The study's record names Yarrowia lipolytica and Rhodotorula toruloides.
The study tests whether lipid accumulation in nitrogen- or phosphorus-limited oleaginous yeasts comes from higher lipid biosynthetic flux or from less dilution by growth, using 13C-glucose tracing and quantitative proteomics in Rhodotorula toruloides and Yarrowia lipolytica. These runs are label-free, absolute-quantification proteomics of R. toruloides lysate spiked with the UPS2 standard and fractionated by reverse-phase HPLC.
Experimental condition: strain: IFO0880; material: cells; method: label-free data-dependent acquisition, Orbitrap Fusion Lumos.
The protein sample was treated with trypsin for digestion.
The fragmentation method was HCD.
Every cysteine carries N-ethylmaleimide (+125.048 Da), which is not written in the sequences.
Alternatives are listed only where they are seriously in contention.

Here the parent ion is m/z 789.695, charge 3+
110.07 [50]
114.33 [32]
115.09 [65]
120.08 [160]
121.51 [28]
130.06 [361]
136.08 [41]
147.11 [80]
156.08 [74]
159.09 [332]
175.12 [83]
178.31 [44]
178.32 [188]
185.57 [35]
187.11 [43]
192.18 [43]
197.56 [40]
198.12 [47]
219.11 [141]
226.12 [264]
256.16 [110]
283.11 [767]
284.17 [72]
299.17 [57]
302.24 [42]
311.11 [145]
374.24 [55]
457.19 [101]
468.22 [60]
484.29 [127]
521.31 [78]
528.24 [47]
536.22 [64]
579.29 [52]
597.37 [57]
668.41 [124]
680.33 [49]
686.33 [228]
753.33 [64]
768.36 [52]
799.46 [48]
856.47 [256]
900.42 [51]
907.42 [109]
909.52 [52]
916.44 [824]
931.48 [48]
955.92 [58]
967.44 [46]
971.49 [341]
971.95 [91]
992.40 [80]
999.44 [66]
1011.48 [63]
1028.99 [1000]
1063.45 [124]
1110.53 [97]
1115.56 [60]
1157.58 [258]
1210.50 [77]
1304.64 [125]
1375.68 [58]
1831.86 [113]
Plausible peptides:
- M(ox)YPQPTEEAFWDGMAISLHK, almost certain
Modifications: oxidation on M1
Molecular formula: C107H155N25O32S2
Calculated monoisotopic mass: 2366.0711 Da
Explained intensity: 77%
Bond coverage: 14 of 19
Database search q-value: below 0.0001
Observed mass: 2366.063 Da
Peak identities: {"y(18)^2+": 1028.99, "y(16)^2+": 916.44, "a(2)": 283.11, "y(9)": 971.49, "Imm-W": 159.09, "internal PQ": 226.12, "y(10)": 1157.58, "y(8)": 856.47, "y(18)^3+": 686.33, "Imm-F": 120.08, "b(2)": 311.11, "internal AF": 219.11, "y(4)": 484.29, "y(11)": 1304.64, "y(6)": 668.41, "b(9)": 1063.45, "y(16)": 1831.86, "y(16)-18^2+": 907.42, "internal PTEE": 457.19, "y(19)^2+": 1110.53, "y(17)-17^2+": 971.95, "b(8)": 992.40, "y(1)": 147.11, "b(10)": 1210.50, "y(2)": 284.17, "b(9)-64": 999.44, "b(4)": 536.22, "y(12)": 1375.68, "y(5)": 597.37, "y(10)^2+": 579.29, "prec-64^3+": 768.36, "Imm-H": 110.07, "y(7)": 799.46, "internal PQ-28": 198.12, "Imm-Y": 136.08}